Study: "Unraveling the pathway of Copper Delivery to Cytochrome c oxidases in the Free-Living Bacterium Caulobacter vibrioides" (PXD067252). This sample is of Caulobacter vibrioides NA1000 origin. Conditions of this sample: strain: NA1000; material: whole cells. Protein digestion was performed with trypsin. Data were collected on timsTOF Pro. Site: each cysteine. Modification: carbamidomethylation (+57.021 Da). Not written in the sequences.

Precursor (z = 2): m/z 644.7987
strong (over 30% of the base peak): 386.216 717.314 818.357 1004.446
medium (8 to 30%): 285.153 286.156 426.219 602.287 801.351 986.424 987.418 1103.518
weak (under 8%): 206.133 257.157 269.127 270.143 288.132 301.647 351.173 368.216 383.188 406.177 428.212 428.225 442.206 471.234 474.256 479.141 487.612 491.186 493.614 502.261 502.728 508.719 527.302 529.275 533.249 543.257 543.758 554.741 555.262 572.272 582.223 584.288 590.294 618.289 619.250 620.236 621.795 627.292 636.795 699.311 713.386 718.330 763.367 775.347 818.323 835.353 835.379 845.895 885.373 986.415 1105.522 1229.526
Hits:
* ANVWTDTDPNR [99%]
Mods: none
Formula: C54H81N17O20
Theoretical neutral mass: 1287.5844 Da
Precursor mass error: -1.2 ppm
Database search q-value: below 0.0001
Protein: Glutamate--cysteine ligase (CCNA_03527, A0A0H3CDJ0)
Position in protein: 226-236
Protein's organism: Caulobacter vibrioides
Ions assigned:
m/z 257.157: a3
m/z 285.153: b3
m/z 286.156: VW internal
m/z 288.132: WT internal
m/z 301.647: y5++
m/z 386.216: y3
m/z 471.234: b4
m/z 502.728: y8++
m/z 543.257: y9-H2O++
m/z 555.262: b5-NH3
m/z 572.272: b5
m/z 584.288: y5-H2O
m/z 602.287: y5
m/z 699.311: y6-H2O
m/z 717.314: y6
m/z 801.351: y7-NH3
m/z 818.357: y7
m/z 885.373: b8-H2O
m/z 986.424: y8-H2O
m/z 987.418: y8-NH3
m/z 1004.446: y8
m/z 1103.518: y9